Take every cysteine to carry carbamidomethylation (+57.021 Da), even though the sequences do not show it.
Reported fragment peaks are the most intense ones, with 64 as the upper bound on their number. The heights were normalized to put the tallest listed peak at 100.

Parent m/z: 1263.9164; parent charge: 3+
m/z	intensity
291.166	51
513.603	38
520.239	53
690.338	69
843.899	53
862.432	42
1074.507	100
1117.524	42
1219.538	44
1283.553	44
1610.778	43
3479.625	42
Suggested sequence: VPQTTRFEDGPNSTGVYM[Oxidation]QASQLTGMDATGINDGSK
Reliability: 0.30
Could also be: VPQTTRFEDGPNSTGVYMQASQLTGM[Oxidation]DATGINDGSK (confidence 0.30)
Labelled peaks for the first candidate: 291.166 -> y(3); 520.239 -> y(5); 690.338 -> y(7); 843.899 -> b(16)^2; 862.432 -> y(9); 1074.507 -> b(9)

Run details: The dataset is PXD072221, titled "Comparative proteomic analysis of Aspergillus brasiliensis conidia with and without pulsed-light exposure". Origin (species): Aspergillus brasiliensis CBS 101740. Sample details: strain: CBS 101740; material: conidia; treatment: untreated control; dose: 0 J/cm2. The peptides result from digestion with trypsin. Mass spectrometer used: Q Exactive HF.